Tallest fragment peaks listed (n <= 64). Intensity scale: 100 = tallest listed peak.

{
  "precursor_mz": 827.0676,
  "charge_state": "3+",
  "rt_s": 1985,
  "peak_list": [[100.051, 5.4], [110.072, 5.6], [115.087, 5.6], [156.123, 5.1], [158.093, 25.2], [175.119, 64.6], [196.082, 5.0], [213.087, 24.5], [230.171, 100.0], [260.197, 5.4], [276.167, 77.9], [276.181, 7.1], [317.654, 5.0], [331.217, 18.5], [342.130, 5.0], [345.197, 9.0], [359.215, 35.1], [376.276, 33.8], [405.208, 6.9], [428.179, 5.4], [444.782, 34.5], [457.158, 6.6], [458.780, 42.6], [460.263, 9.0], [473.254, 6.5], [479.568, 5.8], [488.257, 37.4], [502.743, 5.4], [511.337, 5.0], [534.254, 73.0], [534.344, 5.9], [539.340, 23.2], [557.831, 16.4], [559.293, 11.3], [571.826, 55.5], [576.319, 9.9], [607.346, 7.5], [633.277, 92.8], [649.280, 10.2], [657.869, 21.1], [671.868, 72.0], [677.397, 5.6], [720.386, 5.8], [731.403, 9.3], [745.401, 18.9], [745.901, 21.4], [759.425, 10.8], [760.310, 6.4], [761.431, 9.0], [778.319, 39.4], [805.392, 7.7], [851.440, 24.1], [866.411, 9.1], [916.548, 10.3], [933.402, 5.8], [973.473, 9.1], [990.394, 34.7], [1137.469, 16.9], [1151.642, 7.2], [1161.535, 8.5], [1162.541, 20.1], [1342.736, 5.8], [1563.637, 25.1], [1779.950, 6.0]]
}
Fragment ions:
175.119 → y1
276.167 → y2
405.208 → y3
534.254 → y4
649.280 → y5
778.319 → y6
990.394 → y8
1137.469 → y9
1563.637 → y13
359.215 → b1
488.257 → b2
559.293 → b3
916.548 → b4
458.780 → b4^2+
571.826 → b6^2+
607.346 → b7^2+
1342.736 → b8
671.868 → b8^2+
745.401 → b9^2+
851.440 → b11^2+
973.473 → b13^2+
158.093 → y1-NH3
760.310 → y6-H2O
331.217 → a1
460.263 → a2
213.087 → int. PD
342.130 → int. PDE
457.158 → int. PDED
230.171 → cleaved tag
745.901 → b9^2+ isotope
Ranked matches:
1) (tmt)-EEAK(tmt)PEAEFPDEDEETR (99%)
Formula: C100[13C]8H165N23[15N]2O41
Backbone bonds with an ion: 14 of 16
Protein match: RNA-binding protein 33 (Rbm33, Q9CXK9)
Protein positions: 823-839
Species: Mus musculus
Stretches of unproven order: P5-E6, P10-D11

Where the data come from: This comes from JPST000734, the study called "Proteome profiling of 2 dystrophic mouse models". The biological material was derived from Mus musculus. Sample details: strain: C57BL/6 background; material: tibialis anterior muscle; health: mixed: healthy and Duchenne muscular dystrophy models; time: 80 weeks of age; multiplexed genotypes: wild type, mdx, mdx52 (3 mice each); fraction: IEF fraction 10. The proteins underwent trypsin digestion. Instrument = Q Exactive; fragmentation = HCD.